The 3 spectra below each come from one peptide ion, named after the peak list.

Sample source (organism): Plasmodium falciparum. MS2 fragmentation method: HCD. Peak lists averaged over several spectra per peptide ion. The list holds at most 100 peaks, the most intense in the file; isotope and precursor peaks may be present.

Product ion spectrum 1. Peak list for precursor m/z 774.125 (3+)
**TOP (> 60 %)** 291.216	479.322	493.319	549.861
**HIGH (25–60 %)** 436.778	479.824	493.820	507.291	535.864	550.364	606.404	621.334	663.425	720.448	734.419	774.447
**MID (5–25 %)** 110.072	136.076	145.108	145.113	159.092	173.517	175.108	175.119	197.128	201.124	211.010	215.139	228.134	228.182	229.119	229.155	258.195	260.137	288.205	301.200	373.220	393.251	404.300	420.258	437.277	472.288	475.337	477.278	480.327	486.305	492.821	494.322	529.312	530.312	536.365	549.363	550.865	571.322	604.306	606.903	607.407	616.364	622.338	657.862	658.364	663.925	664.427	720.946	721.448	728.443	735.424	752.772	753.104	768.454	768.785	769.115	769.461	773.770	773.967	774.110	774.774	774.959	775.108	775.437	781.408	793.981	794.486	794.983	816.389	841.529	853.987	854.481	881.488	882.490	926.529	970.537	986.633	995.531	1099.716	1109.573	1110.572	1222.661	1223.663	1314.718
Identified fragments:
291.216 → y(1) +K[+144.1021]
420.258 → y(2) +E
507.291 → y(3) +S
621.334 → y(4) +N
734.419 → y(5) +L
881.488 → y(6) +F
995.531 → y(7) +N
1109.573 → y(8) +N
1222.661 → y(9) +I
258.195 → b(1) +[+144.1021]-L
486.305 → b(3) +LD
436.778 → b(5)++ +K[+144.1021]N
493.319 → b(6)++ +I
549.861 → b(7)++ +L
606.404 → b(8)++ +I
663.425 → b(9)++ +N
720.448 → b(10)++ +N
793.981 → b(11)++ +F
604.306 → y(4)-NH3
768.454 → parent-NH3+++
201.124 → internal LD-CO
228.134 → internal NI
229.119 → internal LD
145.108 → intact tag
437.277 → b(5)++ 13C
493.820 → b(6)++ 13C
494.322 → b(6)++ 13C2
550.364 → b(7)++ 13C
550.865 → b(7)++ 13C2
606.903 → b(8)++ 13C
607.407 → b(8)++ 13C2
622.338 → y(4) 13C
663.925 → b(9)++ 13C
664.427 → b(9)++ 13C2
720.946 → b(10)++ 13C
721.448 → b(10)++ 13C2
735.424 → y(5) 13C
768.785 → parent-NH3+++ 13C
769.115 → parent-NH3+++ 13C2
769.461 → parent-NH3+++ 13C3
794.486 → b(11)++ 13C
794.983 → b(11)++ 13C2
882.490 → y(6) 13C
1110.572 → y(8) 13C
1223.663 → y(9) 13C
Likeliest peptide: [+144.1021]-LLDK[+144.1021]NILINNFLNSEK[+144.1021]
Reliability: 0.99
Not ruled out: none

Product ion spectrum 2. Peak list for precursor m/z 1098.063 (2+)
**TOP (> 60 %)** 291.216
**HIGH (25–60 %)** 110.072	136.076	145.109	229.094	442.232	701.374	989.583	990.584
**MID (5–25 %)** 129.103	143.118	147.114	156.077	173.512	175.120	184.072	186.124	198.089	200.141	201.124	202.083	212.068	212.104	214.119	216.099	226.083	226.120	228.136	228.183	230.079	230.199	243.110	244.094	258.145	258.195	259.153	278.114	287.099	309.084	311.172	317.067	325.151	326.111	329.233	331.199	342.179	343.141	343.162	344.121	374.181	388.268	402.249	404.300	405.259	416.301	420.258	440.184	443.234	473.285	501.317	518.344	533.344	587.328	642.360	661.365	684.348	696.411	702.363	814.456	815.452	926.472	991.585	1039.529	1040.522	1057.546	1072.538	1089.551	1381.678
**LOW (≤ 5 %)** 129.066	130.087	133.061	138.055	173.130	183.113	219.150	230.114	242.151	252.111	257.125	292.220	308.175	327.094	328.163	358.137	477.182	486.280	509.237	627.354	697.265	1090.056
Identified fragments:
291.216 → y(1) +K[+144.1021]
420.258 → y(2) +E
533.344 → y(3) +L
696.411 → y(4) +Y
1039.529 → y(7) +NND
1381.678 → y(10) +ENV
258.195 → b(1) +[+144.1021]-L
473.285 → b(3) +TN
587.328 → b(4) +N
701.374 → b(5) +N
814.456 → b(6) +I
1057.546 → b(8) +EN
402.249 → y(2)-H2O
684.348 → b(5)-NH3
926.472 → b(7)-NH3
230.199 → a(1)
1089.551 → parent-NH3++
325.151 → internal ENV-H2O
328.163 → internal NVN
342.179 → internal NNI
343.141 → internal NNN
343.162 → internal ENV
344.121 → internal NND
136.076 → imm(Y)
145.109 → intact tag
292.220 → y(1) 13C
815.452 → b(6) 13C
1040.522 → y(7) 13C
1090.056 → parent-NH3++ 13C
Likeliest peptide: [+144.1021]-LTNNNIENVNNDYLEK[+144.1021]
Reliability: 0.99
Not ruled out: none

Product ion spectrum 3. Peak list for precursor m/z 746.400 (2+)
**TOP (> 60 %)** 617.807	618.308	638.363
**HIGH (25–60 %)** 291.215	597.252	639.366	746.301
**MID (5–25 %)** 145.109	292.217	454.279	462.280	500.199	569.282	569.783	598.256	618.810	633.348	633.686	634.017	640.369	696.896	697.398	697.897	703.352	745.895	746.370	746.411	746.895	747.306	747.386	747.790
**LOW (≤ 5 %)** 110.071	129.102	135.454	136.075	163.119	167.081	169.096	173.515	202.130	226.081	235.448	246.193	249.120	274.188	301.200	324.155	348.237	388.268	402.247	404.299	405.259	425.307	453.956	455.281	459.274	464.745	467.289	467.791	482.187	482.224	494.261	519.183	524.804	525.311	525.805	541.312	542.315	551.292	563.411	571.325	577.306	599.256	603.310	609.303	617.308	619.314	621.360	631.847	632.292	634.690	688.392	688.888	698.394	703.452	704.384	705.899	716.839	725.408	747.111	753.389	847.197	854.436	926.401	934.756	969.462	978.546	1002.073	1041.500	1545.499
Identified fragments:
291.215 → y(1) +K[+144.1021]
454.279 → y(2) +Y
541.312 → y(3) +S
638.363 → y(4) +P
753.389 → y(5) +D
969.462 → y(7) +SE
569.282 → y(9)++ +PA
617.807 → y(10)++ +P
854.436 → b(7)
274.188 → y(1)-NH3
746.411 → parent++
169.096 → internal PA
482.224 → internal PPASE
500.199 → internal PASED
597.252 → internal PPASED
136.075 → imm(Y)
145.109 → intact tag
292.217 → y(1) 13C
455.281 → y(2) 13C
542.315 → y(3) 13C
569.783 → y(9)++ 13C
598.256 → internal PPASED 13C
599.256 → internal PPASED 13C2
618.308 → y(10)++ 13C
618.810 → y(10)++ 13C2
619.314 → y(10)++ 13C3
639.366 → y(4) 13C
640.369 → y(4) 13C2
Likeliest peptide: [+144.1021]-IPPASEDPSYK[+144.1021]
Reliability: 0.99
Not ruled out: none